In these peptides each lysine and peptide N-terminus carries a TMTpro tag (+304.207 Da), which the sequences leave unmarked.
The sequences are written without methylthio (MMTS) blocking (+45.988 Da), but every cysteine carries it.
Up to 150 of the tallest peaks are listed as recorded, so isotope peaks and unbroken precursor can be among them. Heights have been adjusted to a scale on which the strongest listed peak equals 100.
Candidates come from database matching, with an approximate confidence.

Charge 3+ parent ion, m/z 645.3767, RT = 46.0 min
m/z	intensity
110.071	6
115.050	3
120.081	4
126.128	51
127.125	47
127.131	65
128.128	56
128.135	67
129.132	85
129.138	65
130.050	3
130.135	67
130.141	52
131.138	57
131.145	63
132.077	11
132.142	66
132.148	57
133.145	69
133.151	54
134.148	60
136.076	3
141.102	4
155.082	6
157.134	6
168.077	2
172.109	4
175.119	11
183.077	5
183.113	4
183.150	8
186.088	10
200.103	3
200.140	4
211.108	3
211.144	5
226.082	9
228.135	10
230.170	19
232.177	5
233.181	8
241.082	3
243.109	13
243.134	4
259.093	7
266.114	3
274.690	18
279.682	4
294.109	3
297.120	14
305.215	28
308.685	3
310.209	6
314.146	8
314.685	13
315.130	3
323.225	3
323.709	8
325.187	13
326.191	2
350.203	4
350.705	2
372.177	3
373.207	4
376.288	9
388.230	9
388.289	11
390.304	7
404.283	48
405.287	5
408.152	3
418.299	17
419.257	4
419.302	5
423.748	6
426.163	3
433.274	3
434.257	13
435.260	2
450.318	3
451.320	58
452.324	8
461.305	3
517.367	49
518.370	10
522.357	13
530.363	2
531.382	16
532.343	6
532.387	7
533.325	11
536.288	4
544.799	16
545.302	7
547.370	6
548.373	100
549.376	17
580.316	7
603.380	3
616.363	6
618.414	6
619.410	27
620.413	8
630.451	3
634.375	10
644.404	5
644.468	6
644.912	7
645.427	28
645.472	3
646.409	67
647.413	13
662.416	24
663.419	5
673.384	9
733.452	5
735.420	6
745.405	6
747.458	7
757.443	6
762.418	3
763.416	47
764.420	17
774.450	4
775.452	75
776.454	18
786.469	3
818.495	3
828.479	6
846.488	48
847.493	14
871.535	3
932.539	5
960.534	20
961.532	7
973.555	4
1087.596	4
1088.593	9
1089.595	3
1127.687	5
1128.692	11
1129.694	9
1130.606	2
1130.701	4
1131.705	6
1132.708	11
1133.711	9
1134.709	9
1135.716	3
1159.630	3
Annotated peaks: 451.320: y1; 548.373: y2; 274.690: y2++; 662.416: y3; 404.283: b1; 517.367: b2; 775.452: b4; 846.488: b5; 960.534: b6; 1088.593: b7; 1159.630: b8; 530.363: y2-H2O; 644.404: y3-H2O; 757.443: b4-H2O; 828.479: b5-H2O; 376.288: a1; 618.414: a3; 747.458: a4; 818.495: a5; 932.539: a6; 172.109: int. QA-CO; 186.088: int. AN; 200.103: int. QA; 200.140: int. IN-CO; 228.135: int. IN; 241.082: int. EE-H2O; 243.109: int. NQ; 243.134: int. LE; 259.093: int. EE; 297.120: int. EAN-H2O; 314.146: int. ANQ; 315.130: int. EAN; 325.187: int. INP; 372.177: int. LEE; 305.215: tag ion; 126.128: reporter; 127.125: reporter; 127.131: reporter; 128.128: reporter; 128.135: reporter; 129.132: reporter; 129.138: reporter; 130.135: reporter; 130.141: reporter; 131.138: reporter; 131.145: reporter; 132.142: reporter; 132.148: reporter; 133.145: reporter; 133.151: reporter; 134.148: reporter; 326.191: int. INP 13C; 405.287: b1 13C; 452.324: y1 13C; 518.370: b2 13C; 549.376: y2 13C; 663.419: y3 13C; 776.454: b4 13C; 847.493: b5 13C; 961.532: b6 13C; 1089.595: b7 13C
Interpretation: VLEEANQAINPK (prob. 0.99)
Precursor mass error: -2.4 ppm
Cleavages seen: 10 of 11
Organism: Homo sapiens
Neutral mass: 1933.108 Da

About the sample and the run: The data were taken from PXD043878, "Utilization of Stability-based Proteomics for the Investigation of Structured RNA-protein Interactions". The sample was prepared from Homo sapiens. Sample details: strain: LNCaP; material: nuclear lysate. Enzyme used for proteolysis: trypsin. Mass spectrometer: Orbitrap Exploris 480. Fragmentation method: HCD.